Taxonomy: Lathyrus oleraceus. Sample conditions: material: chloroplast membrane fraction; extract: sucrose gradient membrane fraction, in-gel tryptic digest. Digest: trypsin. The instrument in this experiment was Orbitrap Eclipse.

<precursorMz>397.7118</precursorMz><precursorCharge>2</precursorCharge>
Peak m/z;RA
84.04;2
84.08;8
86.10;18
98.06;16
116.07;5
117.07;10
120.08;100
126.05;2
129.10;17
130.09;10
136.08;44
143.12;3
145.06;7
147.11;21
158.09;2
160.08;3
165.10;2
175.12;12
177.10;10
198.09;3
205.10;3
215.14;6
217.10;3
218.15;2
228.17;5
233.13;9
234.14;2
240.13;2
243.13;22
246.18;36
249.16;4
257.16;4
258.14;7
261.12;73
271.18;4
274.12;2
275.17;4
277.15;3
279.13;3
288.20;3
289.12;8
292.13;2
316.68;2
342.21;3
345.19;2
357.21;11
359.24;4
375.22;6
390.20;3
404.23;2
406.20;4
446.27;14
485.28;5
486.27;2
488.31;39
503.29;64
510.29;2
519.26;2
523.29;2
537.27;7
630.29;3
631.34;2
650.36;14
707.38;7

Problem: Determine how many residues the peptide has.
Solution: The peptide has 8 residues.

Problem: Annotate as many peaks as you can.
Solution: y1 +R = 175.12; y2 +L = 288.20; y3 +A = 359.24; y4 +S = 446.27; y5 +G = 503.29; y6 +F = 650.36; y7 +G = 707.38; b2 +SG = 145.06; b3 +F = 292.13; y1-NH3 = 158.09; y2-NH3 = 271.18; y5-H2O = 485.28; y5-NH3 = 486.27; y6-H2O++ = 316.68; y7-H2O++ = 345.19; b3-H2O = 274.12; a2 = 117.07; imm L/I = 86.10; imm F = 120.08

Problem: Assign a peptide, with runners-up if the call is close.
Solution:
1) SGFGSALR	99%

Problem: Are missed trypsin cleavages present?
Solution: No site was missed.